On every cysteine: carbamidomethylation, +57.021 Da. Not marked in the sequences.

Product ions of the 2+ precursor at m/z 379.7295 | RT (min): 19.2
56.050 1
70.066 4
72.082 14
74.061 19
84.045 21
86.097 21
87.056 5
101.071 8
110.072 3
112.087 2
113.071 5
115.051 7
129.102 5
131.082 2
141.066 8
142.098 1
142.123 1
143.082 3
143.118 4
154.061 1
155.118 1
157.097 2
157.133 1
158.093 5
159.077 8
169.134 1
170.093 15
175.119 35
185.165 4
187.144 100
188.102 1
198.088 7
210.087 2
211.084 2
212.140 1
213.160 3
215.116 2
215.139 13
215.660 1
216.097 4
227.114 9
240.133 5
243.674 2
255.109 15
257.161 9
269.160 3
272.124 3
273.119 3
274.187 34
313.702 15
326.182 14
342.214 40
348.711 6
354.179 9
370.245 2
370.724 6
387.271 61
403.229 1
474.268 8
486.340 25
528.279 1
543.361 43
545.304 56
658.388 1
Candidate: GGTGVIVR
Estimated probability: 99%
Other candidates: none found
Modifications: none; Formula: C32H59N11O10; Calculated monoisotopic mass: 757.4446 Da; Precursor mass error: -0.3 ppm; Bonds covered: 6 of 7; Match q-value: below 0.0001; Species: Frankia alni; Measured neutral mass: 757.444 Da
Explained peaks: 72.082 -> immonium V, 74.061 -> immonium T, 86.097 -> immonium L/I, 87.056 -> a2, 112.087 -> immonium R-NH3, 115.051 -> b2, 129.102 -> int(GV-CO), 131.082 -> int(GT-CO), 141.066 -> int(GT-H2O), 157.097 -> int(GV), 158.093 -> y1-NH3, 159.077 -> int(GT), 175.119 -> y1, 185.165 -> int(VI-CO), 188.102 -> a3, 198.088 -> b3-H2O, 213.160 -> int(VI), 216.097 -> b3, 243.674 -> y4^2+, 255.109 -> b4-H2O, 257.161 -> y2-NH3, 273.119 -> b4, 274.187 -> y2, 313.702 -> y6-H2O^2+, 342.214 -> y7-H2O^2+, 354.179 -> b5-H2O, 370.245 -> y3-NH3, 370.724 -> precursor-H2O^2+, 387.271 -> y3, 486.340 -> y4, 543.361 -> y5
Looks chimeric with: TIAAEVR, charge 2, m/z 380.22; its peaks: 215.139 -> b2, 403.229 -> y3, 474.268 -> y4, 545.304 -> y5, 658.388 -> y6

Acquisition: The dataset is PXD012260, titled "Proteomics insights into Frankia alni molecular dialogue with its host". In terms of species, the sample is from Frankia alni ACN14a. Sample details: strain: ACN14a. For digestion, trypsin was used. Run on Q Exactive.